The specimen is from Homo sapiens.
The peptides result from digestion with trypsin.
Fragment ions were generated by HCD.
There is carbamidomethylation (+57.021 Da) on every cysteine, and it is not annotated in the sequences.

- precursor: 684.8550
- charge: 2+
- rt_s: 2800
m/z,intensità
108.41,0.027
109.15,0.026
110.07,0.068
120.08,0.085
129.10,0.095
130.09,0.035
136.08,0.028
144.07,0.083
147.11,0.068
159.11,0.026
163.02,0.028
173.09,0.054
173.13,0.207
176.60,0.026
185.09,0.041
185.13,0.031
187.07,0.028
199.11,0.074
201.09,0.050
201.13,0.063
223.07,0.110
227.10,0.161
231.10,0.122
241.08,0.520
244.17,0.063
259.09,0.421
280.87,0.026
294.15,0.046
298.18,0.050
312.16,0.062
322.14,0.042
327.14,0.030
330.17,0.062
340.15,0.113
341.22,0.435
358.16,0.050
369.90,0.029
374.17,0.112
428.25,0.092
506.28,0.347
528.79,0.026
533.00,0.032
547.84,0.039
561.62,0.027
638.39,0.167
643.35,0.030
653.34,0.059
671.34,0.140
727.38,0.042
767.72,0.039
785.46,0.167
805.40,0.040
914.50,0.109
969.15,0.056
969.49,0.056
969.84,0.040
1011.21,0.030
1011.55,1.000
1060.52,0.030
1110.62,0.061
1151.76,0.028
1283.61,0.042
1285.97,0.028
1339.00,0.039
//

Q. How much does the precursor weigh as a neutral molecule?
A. Computed: 1367.695 Da. Method: (m/z − 1.00728) × 2.

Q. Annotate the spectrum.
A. 120.08 immonium F; 129.10 y1-H2O; 130.09 y1-NH3; 144.07 a1; 147.11 y1; 173.13 internal LS-CO; 185.09 internal SP; 199.11 internal PE-CO; 201.13 internal LS; 227.10 internal PE; 231.10 a2; 241.08 b2-H2O; 244.17 y2; 259.09 b2; 330.17 a3; 340.15 b3-H2O; 341.22 y3; 358.16 b3; 374.17 internal PEF; 428.25 y4; 506.28 y9 2+; 638.39 y6; 671.34 internal PEFPLS; 785.46 y7; 914.50 y8; 1011.55 y9; 1110.62 y10

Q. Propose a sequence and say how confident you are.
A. (ac)-ESVPEFPLSPPK 0.99

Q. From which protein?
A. Stathmin (STMN1, P16949), residues 30 to 41.

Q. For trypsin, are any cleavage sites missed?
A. None present.